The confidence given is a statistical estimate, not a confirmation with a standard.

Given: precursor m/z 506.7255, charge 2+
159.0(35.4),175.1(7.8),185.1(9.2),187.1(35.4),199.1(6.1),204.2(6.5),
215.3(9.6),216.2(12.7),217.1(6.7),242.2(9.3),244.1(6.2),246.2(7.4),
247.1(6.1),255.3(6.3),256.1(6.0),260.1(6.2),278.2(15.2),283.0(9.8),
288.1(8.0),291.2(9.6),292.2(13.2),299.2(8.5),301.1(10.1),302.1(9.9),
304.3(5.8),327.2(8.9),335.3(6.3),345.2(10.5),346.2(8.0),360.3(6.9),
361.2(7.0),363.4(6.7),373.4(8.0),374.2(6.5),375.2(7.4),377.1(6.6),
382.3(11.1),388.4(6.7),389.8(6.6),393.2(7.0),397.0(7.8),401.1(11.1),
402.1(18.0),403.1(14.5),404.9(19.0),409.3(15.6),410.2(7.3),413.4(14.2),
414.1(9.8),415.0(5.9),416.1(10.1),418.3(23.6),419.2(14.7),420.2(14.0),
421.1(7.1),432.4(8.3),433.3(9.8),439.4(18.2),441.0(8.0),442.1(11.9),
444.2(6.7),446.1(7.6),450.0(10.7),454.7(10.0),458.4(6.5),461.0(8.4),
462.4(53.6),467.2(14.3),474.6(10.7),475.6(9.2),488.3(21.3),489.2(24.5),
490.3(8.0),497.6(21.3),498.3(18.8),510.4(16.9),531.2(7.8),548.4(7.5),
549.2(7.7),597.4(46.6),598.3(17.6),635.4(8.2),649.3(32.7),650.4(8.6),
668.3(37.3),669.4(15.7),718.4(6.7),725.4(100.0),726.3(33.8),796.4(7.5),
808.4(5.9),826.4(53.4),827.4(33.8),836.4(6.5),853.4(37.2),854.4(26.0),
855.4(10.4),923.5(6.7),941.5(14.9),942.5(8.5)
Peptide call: ADTGASTMMK, very high
Calculated monoisotopic mass: 1011.4365 Da; Backbone bonds with an ion: 8 of 9; Observed mass: 1011.436 Da
Labelled peaks:
y7	725.4
y8	826.4
y5	597.4
y6	668.3
a2	159.0
b2	187.1
y7 isotope	726.3
y8 isotope	827.4
y5 isotope	598.3
y4	510.4
y6 isotope	669.4
y3	409.3
y2	278.2
y9	941.5
b4	345.2
b4-H2O	327.2
y5++	299.2
y9 isotope	942.5
b3	288.1
y9-H2O	923.5
y8-H2O	808.4

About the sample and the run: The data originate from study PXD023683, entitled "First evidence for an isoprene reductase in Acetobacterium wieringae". Sample conditions: organism: enrichment culture (Acetobacterium wieringae and Comamonas sp.); material: cells; medium: H2/bicarbonate minimal medium; treatment: isoprene; time: 10 days. Proteolysis was carried out with trypsin. For these measurements the instrument was Orbitrap Fusion Lumos and fragmentation was done by HCD. Fragments were measured at unit resolution, so match them within 0.5 m/z.